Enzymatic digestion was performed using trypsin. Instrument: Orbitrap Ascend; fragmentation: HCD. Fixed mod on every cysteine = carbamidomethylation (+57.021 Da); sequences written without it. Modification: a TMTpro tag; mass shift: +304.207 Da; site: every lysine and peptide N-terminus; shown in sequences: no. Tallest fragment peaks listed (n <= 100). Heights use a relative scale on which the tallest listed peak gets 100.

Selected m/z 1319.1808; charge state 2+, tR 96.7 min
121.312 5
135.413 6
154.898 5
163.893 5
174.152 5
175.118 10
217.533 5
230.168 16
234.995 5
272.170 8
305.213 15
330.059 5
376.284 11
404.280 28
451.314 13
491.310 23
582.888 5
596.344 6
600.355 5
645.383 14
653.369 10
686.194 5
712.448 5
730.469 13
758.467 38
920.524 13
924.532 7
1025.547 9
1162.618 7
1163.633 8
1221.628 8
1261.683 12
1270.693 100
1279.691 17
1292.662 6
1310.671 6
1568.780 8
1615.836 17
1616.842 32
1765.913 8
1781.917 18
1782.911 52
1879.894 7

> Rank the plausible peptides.
1. VSPGLPS[+79.9663]PNLENGAPAVGPVQPR: 99%

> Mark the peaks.
758.47,b5
1616.84,y16 isotope
404.28,b1
491.31,b2
1781.92,y18-H3PO4
1615.84,y16
305.21,intact tag
645.38,b4
920.52,y9
730.47,a5
376.28,a1
175.12,y1
653.37,y6
272.17,y2
1879.89,y18
1162.62,y12
924.53,b7-H3PO4
596.34,y5
1310.67,precursor-NH3^2

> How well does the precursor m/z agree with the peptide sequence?
m/z (calc) = 1319.1897; error = -6.7 ppm.

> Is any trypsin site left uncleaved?
No missed sites.

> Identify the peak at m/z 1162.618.
What appears at m/z 1162.618 is y12, namely the last 12 residues (NGAPAVGPVQPR), charge 1+.